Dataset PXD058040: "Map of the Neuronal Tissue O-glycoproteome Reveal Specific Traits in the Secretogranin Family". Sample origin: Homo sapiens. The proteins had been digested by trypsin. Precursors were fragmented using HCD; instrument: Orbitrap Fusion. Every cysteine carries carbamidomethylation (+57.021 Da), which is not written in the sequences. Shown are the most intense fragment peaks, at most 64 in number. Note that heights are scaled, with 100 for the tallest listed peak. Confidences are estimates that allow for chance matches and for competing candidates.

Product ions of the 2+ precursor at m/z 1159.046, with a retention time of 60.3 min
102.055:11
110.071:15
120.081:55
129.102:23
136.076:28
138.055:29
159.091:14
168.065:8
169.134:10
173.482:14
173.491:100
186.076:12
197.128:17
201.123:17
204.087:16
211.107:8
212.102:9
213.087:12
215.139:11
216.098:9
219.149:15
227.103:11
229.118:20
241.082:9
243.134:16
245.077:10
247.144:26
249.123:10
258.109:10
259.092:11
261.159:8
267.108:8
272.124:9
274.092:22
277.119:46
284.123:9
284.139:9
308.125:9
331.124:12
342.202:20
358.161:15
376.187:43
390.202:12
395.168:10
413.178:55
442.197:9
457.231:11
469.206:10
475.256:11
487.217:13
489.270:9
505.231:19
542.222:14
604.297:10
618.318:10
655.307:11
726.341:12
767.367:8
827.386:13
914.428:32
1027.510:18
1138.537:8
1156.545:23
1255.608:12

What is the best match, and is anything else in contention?
1. GVDNTFADELVELSTALEHQE (0.99)

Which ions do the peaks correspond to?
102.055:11 [imm. E]
110.071:15 [imm. H]
120.081:55 [imm. F]
129.102:23 [a2]
136.076:28 [unassigned]
138.055:29 [unassigned]
159.091:14 [unassigned]
168.065:8 [unassigned]
169.134:10 [unassigned]
173.482:14 [unassigned]
173.491:100 [unassigned]
186.076:12 [unassigned]
197.128:17 [unassigned]
201.123:17 [unassigned]
204.087:16 [unassigned]
211.107:8 [unassigned]
212.102:9 [unassigned]
213.087:12 [unassigned]
215.139:11 [unassigned]
216.098:9 [unassigned]
219.149:15 [unassigned]
227.103:11 [unassigned]
229.118:20 [unassigned]
241.082:9 [unassigned]
243.134:16 [unassigned]
245.077:10 [unassigned]
247.144:26 [unassigned]
249.123:10 [unassigned]
258.109:10 [y2-H2O]
259.092:11 [y2-NH3]
261.159:8 [unassigned]
267.108:8 [unassigned]
272.124:9 [b3]
274.092:22 [unassigned]
277.119:46 [unassigned]
284.123:9 [unassigned]
284.139:9 [unassigned]
308.125:9 [unassigned]
331.124:12 [internal DNT]
342.202:20 [internal ELV]
358.161:15 [internal DEL]
376.187:43 [unassigned]
390.202:12 [unassigned]
395.168:10 [y3-H2O]
413.178:55 [y3]
442.197:9 [unassigned]
457.231:11 [internal DELV]
469.206:10 [b5-H2O]
475.256:11 [unassigned]
487.217:13 [b5]
489.270:9 [unassigned]
505.231:19 [unassigned]
542.222:14 [y4]
604.297:10 [unassigned]
618.318:10 [unassigned]
655.307:11 [y5]
726.341:12 [y6]
767.367:8 [unassigned]
827.386:13 [y7]
914.428:32 [y8]
1027.510:18 [y9]
1138.537:8 [y10-H2O]
1156.545:23 [y10]
1255.608:12 [y11]

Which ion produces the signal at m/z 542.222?
At m/z 542.222 the ion is y4, which denotes the last 4 residues (EHQE), charge 1+.

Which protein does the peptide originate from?
Complement component 1 Q subcomponent-binding protein, mitochondrial (C1QBP, Q07021), residues 247 to 267.

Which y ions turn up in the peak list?
y3, y4, y5, y6, y7, y8, y9, y10 and y11.

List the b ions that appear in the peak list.
b3 and b5.